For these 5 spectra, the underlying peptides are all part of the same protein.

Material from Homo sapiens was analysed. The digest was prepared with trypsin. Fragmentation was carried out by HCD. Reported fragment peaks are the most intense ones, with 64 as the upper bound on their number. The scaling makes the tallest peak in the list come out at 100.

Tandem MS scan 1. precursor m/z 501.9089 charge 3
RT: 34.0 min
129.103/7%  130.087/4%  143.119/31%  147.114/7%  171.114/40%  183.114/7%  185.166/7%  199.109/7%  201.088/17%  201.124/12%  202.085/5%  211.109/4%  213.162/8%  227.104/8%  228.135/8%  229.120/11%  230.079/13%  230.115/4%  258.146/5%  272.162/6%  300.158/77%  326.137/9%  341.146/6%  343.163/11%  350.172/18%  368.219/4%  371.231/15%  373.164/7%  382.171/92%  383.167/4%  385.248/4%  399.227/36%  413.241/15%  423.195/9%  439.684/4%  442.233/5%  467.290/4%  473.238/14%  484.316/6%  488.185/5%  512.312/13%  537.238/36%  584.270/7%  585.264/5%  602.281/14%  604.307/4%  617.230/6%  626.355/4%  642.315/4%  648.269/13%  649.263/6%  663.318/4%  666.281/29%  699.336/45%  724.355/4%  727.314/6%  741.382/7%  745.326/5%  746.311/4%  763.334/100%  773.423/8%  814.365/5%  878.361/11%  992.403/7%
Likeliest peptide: VAEVLNDPENM[+15.9949]EK
Probability correct: 99%
Fragment annotation: y1 = 147.114 | y3 = 423.195 | y4 = 537.238 | y5 = 666.281 | y6 = 763.334 | y6++ = 382.171 | y7 = 878.361 | y7++ = 439.684 | y8 = 992.403 | b2 = 171.114 | b3 = 300.158 | b4 = 399.227 | b5 = 512.312 | b6 = 626.355 | b7 = 741.382 | y1-H2O = 129.103 | y1-NH3 = 130.087 | y2-H2O = 258.146 | y4-CH4SO = 473.238 | y5-CH4SO = 602.281 | y5-H2O = 648.269 | y6-CH4SO = 699.336 | y6-H2O = 745.326 | y6-NH3 = 746.311 | y6-CH4SO++ = 350.172 | y6-H2O++ = 373.164 | y7-CH4SO = 814.365 | b7-NH3 = 724.355 | a2 = 143.119 | a3 = 272.162 | a4 = 371.231 | a5 = 484.316 | int. VL-CO = 185.166 | int. PE-CO = 199.109 | int. AE = 201.088 | int. EV-CO = 201.124 | int. ND-CO = 202.085 | int. EV-H2O = 211.109 | int. VL = 213.162 | int. PE = 227.104 | int. LN = 228.135 | int. EV = 229.120 | int. ND = 230.079 | int. PEN = 341.146 | int. LND = 343.163 | int. AEVL = 413.241 | int. VLND = 442.233 | int. PENM[+15.9949] = 488.185 | int. PENM[+15.9949]E = 617.230

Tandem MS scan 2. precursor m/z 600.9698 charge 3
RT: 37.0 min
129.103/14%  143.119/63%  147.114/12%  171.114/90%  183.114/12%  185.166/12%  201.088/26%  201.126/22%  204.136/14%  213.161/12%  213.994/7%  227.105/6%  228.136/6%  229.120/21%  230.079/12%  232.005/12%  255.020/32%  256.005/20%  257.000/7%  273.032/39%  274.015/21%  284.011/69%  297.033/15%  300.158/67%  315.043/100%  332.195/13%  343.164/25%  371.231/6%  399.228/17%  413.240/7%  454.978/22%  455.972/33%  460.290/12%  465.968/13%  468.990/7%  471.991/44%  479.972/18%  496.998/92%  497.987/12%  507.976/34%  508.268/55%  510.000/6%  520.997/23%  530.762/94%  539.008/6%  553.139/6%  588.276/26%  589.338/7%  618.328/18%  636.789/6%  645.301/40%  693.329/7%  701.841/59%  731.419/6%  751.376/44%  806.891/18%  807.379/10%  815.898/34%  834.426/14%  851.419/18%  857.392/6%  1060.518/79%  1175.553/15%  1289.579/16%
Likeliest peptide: VAEVLNDPEN[+0.9840]MEKRR
Probability correct: 90%
Fragment annotation: y6 = 834.426 | y8 = 1060.518 | y8++ = 530.762 | y9 = 1175.553 | y9++ = 588.276 | y10 = 1289.579 | y10++ = 645.301 | y11++ = 701.841 | y12++ = 751.376 | y13++ = 815.898 | y14++ = 851.419 | b2 = 171.114 | b3 = 300.158 | b4 = 399.228 | y10-NH3++ = 636.789 | y11-NH3++ = 693.329 | y13-H2O++ = 806.891 | y13-NH3++ = 807.379 | a2 = 143.119 | a4 = 371.231 | int. VL-CO = 185.166 | int. AE = 201.088 | int. EV-CO = 201.126 | int. VL = 213.161 | int. PE = 227.105 | int. LN = 228.136 | int. EV = 229.120 | int. ND = 230.079 | int. LND = 343.164 | int. AEVL = 413.240

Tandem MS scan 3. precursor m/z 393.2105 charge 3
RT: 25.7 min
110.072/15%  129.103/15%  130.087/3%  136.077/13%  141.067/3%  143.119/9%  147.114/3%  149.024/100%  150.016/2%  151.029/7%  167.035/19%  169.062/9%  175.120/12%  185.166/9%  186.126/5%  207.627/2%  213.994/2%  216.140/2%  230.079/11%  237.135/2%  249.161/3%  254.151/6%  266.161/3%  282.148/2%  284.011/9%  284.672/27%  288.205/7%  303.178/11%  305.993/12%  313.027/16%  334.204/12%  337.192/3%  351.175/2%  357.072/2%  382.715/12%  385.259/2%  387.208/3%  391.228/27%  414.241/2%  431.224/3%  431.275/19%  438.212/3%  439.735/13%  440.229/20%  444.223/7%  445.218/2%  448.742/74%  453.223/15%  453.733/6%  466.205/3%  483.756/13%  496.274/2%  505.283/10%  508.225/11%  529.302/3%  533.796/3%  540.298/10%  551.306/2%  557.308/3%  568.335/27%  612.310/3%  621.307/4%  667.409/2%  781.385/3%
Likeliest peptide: [-17.0265]-QGLDNVHKQR
Probability correct: 99%
Fragment annotation: y1 = 175.120 | y2 = 303.178 | y3 = 431.275 | y3++ = 216.140 | y4 = 568.335 | y4++ = 284.672 | y5 = 667.409 | y5++ = 334.204 | y6++ = 391.228 | y7++ = 448.742 | y8++ = 505.283 | y8+++ = 337.192 | y9++ = 533.796 | b2 = 169.062 | b3 = 282.148 | y3-NH3++ = 207.627 | y4-NH3 = 551.306 | y6-NH3++ = 382.715 | y7-H2O++ = 439.735 | y7-NH3++ = 440.229 | y8-H2O++ = 496.274 | a2 = 141.067 | a3 = 254.151 | prec-H2O+++ = 387.208 | int. DN = 230.079 | int. VH = 237.135 | int. HK = 266.161 | int. DNVH = 466.205 | imm. H = 110.072

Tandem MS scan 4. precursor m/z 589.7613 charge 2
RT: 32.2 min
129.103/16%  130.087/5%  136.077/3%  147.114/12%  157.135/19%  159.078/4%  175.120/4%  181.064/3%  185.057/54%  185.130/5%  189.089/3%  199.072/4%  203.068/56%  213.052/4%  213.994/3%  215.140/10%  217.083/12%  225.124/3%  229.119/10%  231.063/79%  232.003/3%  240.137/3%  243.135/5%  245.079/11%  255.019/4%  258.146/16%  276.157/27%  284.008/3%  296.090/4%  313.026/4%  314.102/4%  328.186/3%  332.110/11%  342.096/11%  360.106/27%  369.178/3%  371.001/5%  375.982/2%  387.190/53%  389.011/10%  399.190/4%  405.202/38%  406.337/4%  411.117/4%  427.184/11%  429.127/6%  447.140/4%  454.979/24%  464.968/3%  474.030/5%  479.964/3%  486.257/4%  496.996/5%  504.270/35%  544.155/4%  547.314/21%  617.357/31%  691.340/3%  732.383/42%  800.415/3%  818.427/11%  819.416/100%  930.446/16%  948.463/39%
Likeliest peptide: DDESN[+0.9840]LVEEK
Probability correct: 99%
Fragment annotation: y1 = 147.114 | y2 = 276.157 | y3 = 405.202 | y4 = 504.270 | y5 = 617.357 | y6 = 732.383 | y7 = 819.416 | y8 = 948.463 | b2 = 231.063 | b3 = 360.106 | b4 = 447.140 | y1-H2O = 129.103 | y1-NH3 = 130.087 | y2-H2O = 258.146 | y3-H2O = 387.190 | y4-H2O = 486.257 | y8-H2O = 930.446 | b2-H2O = 213.052 | b3-H2O = 342.096 | b4-H2O = 429.127 | b5-H2O = 544.155 | a2 = 203.068 | a3 = 332.110 | int. ES-CO = 189.089 | int. ES-H2O = 199.072 | int. ES = 217.083 | int. N[+0.9840]L = 229.119 | int. DE = 245.079

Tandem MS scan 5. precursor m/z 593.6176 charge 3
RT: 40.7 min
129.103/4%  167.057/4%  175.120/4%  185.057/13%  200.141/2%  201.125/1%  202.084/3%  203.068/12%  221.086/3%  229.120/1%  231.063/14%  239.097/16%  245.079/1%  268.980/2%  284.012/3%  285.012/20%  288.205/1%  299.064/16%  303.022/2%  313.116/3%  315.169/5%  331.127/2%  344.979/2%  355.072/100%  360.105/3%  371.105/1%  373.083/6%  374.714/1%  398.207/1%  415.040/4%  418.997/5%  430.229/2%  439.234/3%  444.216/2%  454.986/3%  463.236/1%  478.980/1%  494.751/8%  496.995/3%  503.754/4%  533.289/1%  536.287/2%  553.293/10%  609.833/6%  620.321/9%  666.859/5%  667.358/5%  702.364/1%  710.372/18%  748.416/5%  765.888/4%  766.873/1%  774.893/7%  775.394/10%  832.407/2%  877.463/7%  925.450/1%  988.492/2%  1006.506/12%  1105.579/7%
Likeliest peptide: DDESNLVEEKSNMIR
Probability correct: 99%
Fragment annotation: y1 = 175.120 | y2 = 288.205 | y4 = 533.289 | y5 = 620.321 | y6 = 748.416 | y6++ = 374.714 | y7 = 877.463 | y7++ = 439.234 | y8 = 1006.506 | y8++ = 503.754 | y9 = 1105.579 | y9++ = 553.293 | y10++ = 609.833 | y11++ = 666.859 | y12++ = 710.372 | y13++ = 774.893 | y14++ = 832.407 | b2 = 231.063 | b3 = 360.105 | y7-H2O++ = 430.229 | y8-H2O = 988.492 | y8-H2O++ = 494.751 | y13-H2O++ = 765.888 | a2 = 203.068 | int. ESN-H2O = 313.116 | int. SNL = 315.169 | int. ESN = 331.127 | y11++ isotope = 667.358 | y13++ isotope = 775.394

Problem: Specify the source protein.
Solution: Kinesin light chain 1 (KLC1, Q07866).

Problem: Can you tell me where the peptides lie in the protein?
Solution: DDESNLVEEK (59-68), DDESNLVEEKSNMIR (59-73), QGLDNVHKQR (496-505), VAEVLNDPENMEK (506-518), VAEVLNDPENMEKRR (506-520).

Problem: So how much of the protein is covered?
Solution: They cover 7% of the protein, 40 of its 573 residues.